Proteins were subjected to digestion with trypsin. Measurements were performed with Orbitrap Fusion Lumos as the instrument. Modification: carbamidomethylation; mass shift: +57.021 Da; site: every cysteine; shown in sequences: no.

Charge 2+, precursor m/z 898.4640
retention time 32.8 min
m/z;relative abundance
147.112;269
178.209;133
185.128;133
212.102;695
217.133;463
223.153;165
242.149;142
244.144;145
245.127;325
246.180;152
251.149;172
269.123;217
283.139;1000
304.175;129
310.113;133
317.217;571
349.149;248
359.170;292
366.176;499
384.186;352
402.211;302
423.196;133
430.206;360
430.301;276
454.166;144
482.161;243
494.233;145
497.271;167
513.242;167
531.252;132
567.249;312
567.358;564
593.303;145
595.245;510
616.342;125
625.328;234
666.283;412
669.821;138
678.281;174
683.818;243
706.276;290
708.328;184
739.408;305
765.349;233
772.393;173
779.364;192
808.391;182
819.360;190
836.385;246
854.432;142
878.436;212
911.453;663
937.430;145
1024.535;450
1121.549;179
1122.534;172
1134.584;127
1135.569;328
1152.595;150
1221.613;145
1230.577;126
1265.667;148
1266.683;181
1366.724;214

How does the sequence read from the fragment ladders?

A neutral mass of 1794.913 Da follows from the precursor at m/z 898.4640 with charge 2+.

y ions, from the C-terminus, starting at water plus a proton (19.018):
y1 147.112: +128.094 = K
y2 246.180: +99.068 = V
y3 317.217: +71.037 = A
y4 430.301: +113.084 = L/I
y5 567.358: +137.057 = H
y7 739.408: +172.050 = possibly D + G
y8 854.432: +115.024 = D
y9 911.453: +57.021 = G
y10 1024.535: +113.082 = L/I
y11 1152.595: +128.060 = Q
y12 1265.667: +113.072 = L/I
y13 1366.724: +101.057 = T
Whole peptide (MH+) minus the last y ion: 429.20 = residues left unassigned

b-ion series, N-terminus onward, starting at 1.007 (a proton):
b2 245.127: +244.120 = possibly F + P, or L/I + M
b3 359.170: +114.043 = N
b4 430.206: +71.036 = A
b5 531.252: +101.046 = T
b7 772.393: +241.141 = possibly L/I + Q

From these steps alone: <gap 244.120>NATLQLGD<gap 172.050>HLAVK. L stands for leucine or isoleucine, which have the same mass.

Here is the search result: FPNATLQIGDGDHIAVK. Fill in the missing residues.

244.120 Da is FP, whose residues add up to 244.121.
172.050 Da is GD, whose residues add up to 172.048.
Total: 1794.926 Da calculated, 1794.913 Da from the precursor.

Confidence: very strong, 99%
Peak annotations:
- int PNA, 283.139
- y9, 911.453
- y3, 317.217
- y5, 567.358
- int DHI, 366.176
- a2, 217.133
- y10, 1024.535
- b4, 430.206
- int PNAT, 384.186
- y11-NH3, 1135.569
- b2, 245.127
- y7, 739.408
- a4, 402.211
- b3, 359.170
- y4, 430.301
- y1, 147.112
- b13^2, 683.818
- int PNATLQ, 625.328
- y13, 1366.724
- b7, 772.393
- int PNATL, 497.271
- b5-H2O, 513.242
- y2, 246.180
- y11, 1152.595
- y12, 1265.667
- y8, 854.432
- int GDHI, 423.196
- int GDH, 310.113
- b5, 531.252
- y11-H2O, 1134.584